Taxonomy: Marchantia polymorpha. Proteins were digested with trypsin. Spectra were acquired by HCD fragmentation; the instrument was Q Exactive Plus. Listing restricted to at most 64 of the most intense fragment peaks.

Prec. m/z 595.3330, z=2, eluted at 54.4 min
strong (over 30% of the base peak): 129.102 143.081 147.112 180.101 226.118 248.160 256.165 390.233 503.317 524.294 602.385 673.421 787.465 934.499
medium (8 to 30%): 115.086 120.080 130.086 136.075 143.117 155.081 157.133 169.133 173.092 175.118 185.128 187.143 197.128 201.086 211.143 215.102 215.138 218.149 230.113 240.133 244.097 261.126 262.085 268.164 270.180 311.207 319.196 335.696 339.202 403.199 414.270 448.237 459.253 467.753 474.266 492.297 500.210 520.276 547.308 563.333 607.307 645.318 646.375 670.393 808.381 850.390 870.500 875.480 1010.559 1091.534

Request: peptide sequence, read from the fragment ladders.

Taking the precursor at m/z 595.3330 with its charge of 2+, we get a neutral mass of 1188.651 Da.

Reading from the C-terminal end, the y series starts at water plus a proton (19.018):
y1 147.112: +128.094 = K
y2 248.160: +101.048 = T
y3 319.196: +71.036 = A
y4 390.233: +71.037 = A
y5 503.317: +113.084 = L/I
y6 602.385: +99.068 = V
y7 673.421: +71.036 = A
y8 787.465: +114.044 = N
y9 934.499: +147.034 = M(+15.99)
End of the y ladder to MH+: 255.16 = a gap that may be R + V (this step gives no order)

Starting from a proton (1.007), the b series reads from the N-terminus:
b2 143.081: +142.074 = a mass that would fit A + A
b3 256.165: +113.084 = L/I
b4 403.199: +147.034 = M(+15.99)

Reading, N- to C-terminus: {142.074}LM[Oxidation]NAVLAATK (unresolved stretches are given as masses). L stands for leucine or isoleucine, which have the same mass.

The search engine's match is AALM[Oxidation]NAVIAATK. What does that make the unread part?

The gap of 142.074 is AA, calculated 142.074.
Total: 1188.654 Da calculated, 1188.651 Da from the precursor.

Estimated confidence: firm
Explained peaks: y1 147.112, y2 248.160, y3 319.196, y4 390.233, y5 503.317, y6 602.385, y7 673.421, y8 787.465, y9 934.499, y9^2 467.753, y10^2 524.294, b2 143.081, b3 256.165, b4 403.199, y1-H2O 129.102, y1-NH3 130.086, y9-CH4SO 870.500, y10-CH4SO^2 492.297, b4-CH4SO 339.202, a2 115.086, p-CH4SO^2 563.333, int(AT-H2O) 155.081, int(AL-CO) 157.133, int(AT) 173.092, int(AL) 185.128, int(LM[Oxidation]) 261.126, int(M[Oxidation]N) 262.085
Looks chimeric with: GVILYGEPGTGK, 2+, precursor 595.82. Ions: b3 270.180, y5 459.253, y7 645.318, y8 808.381